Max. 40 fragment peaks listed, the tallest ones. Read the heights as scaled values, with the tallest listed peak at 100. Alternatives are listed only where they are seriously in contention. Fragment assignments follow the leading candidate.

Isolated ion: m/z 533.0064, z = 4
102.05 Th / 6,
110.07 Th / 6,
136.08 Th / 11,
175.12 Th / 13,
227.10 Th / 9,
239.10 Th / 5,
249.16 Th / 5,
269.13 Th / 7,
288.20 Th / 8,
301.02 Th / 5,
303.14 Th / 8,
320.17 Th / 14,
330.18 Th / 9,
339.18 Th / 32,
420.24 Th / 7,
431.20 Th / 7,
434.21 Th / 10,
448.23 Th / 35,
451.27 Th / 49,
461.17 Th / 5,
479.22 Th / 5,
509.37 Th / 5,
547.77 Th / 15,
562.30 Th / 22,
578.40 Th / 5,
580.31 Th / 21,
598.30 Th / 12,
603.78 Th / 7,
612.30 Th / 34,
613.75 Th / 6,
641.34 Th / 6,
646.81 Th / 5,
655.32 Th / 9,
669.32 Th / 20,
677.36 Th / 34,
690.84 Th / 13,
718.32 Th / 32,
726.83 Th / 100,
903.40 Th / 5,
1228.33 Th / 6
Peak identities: 102.05: a1 | 136.08: imm Y | 175.12: y1 | 227.10: int PE | 269.13: b2-NH3 | 288.20: y2 | 320.17: int RY | 330.18: y5-H2O++ | 339.18: y5++ | 431.20: b3-H2O | 434.21: b6++ | 451.27: y3 | 547.77: b8++ | 562.30: y4-H2O | 580.31: y4 | 603.78: b9-NH3++ | 612.30: b9++ | 669.32: b10++ | 677.36: y5 | 718.32: b11-NH3++ | 726.83: b11++
Peptide call: ERYFDRINENDPEYIR, very high, 99%
Calculated monoisotopic mass: 2127.9974 Da | Matched intensity: 75% | Cleavages seen: 9 of 15 | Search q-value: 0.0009 | Source protein: Gamma-adducin (ADD3, Q9UEY8) | Species: Homo sapiens | Residues whose order the peaks leave open: E1-R6, I7-N8

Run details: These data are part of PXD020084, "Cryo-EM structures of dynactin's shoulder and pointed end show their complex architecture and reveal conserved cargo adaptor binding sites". The sample comes from Homo sapiens. Experimental condition: run type: fraction series; material: purified dynactin complex from brain; treatment: BS3 crosslinking; dose: 1.5 mM BS3; time: 2 hours crosslinking at 4 °C; extract: strong cation exchange crosslink enrichment; fraction: SCX fractions 22-23. Enzyme: trypsin. Recorded on Orbitrap Fusion Lumos.